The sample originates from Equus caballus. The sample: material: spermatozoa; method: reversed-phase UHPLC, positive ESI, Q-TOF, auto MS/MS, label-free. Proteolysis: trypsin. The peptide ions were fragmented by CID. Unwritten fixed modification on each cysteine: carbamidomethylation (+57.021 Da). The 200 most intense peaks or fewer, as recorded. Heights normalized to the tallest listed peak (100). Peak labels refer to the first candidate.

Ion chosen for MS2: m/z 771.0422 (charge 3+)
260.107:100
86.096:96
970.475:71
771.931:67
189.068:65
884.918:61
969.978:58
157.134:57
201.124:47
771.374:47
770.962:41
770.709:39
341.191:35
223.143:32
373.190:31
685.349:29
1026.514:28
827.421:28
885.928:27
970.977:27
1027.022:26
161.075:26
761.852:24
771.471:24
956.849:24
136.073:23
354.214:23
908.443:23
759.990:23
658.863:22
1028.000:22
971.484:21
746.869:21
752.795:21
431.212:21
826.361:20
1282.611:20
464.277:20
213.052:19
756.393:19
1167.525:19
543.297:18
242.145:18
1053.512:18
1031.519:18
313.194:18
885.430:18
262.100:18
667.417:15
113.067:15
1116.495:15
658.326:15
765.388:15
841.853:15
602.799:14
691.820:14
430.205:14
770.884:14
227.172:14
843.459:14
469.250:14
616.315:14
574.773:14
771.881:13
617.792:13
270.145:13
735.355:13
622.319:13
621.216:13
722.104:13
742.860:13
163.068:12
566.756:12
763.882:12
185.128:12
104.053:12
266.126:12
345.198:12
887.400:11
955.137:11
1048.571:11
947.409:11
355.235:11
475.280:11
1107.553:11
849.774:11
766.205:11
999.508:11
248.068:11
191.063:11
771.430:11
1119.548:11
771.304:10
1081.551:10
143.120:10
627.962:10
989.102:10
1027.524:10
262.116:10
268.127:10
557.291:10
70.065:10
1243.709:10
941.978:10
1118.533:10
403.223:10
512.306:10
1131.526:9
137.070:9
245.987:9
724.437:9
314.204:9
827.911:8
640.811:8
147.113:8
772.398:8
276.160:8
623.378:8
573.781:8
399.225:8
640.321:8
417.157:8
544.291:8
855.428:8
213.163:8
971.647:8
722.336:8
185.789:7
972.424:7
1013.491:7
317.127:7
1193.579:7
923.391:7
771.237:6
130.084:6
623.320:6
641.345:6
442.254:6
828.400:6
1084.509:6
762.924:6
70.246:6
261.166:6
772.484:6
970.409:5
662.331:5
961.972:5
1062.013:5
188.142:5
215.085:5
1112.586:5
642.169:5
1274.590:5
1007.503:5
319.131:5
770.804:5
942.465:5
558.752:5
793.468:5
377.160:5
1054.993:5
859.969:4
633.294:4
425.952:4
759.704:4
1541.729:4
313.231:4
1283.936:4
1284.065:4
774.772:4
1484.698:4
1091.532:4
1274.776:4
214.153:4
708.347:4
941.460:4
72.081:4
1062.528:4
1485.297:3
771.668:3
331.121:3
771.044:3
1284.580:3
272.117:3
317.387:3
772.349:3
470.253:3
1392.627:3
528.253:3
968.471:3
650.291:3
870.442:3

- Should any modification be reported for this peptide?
  No, nothing to report.

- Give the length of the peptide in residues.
  Residues: 22.

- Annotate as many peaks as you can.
  72.08 (immonium V), 86.10 (immonium L/I), 104.05 (immonium M), 130.08 (y1-NH3+), 136.07 (immonium Y), 147.11 (y1+), 161.08 (a2+), 189.07 (b2+), 260.11 (b3+), 317.13 (internal CVG), 341.19 (y3+), 355.24 (internal AIGI), 373.19 (b4+), 399.23 (internal IGID), 430.21 (b5+), 469.25 (y4+), 470.25 (y4+ isotope), 543.30 (b6+), 616.32 (y5+), 640.32 (b7-H2O+), 658.33 (b7+), 691.82 (y12++), 761.85 (y14-H2O++), 771.04 (p+++), 827.42 (y15++), 884.92 (y16++), 941.46 (y17++), 969.98 (y18++), 970.48 (y18++ isotope), 970.98 (y18++ 2nd isotope), 971.48 (y18++ 3rd isotope), 1026.51 (y19++), 1027.02 (y19++ isotope), 1027.52 (y19++ 2nd isotope), 1031.52 (y9+), 1053.51 (y20-NH3++), 1062.01 (y20++), 1118.53 (y10+), 1193.58 (b12+)

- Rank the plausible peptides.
  GMAIGIDLGTTYSCVGVFQHGK - 99%

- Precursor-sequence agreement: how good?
  Against the calculated m/z of 771.0452, the error is -3.8 ppm.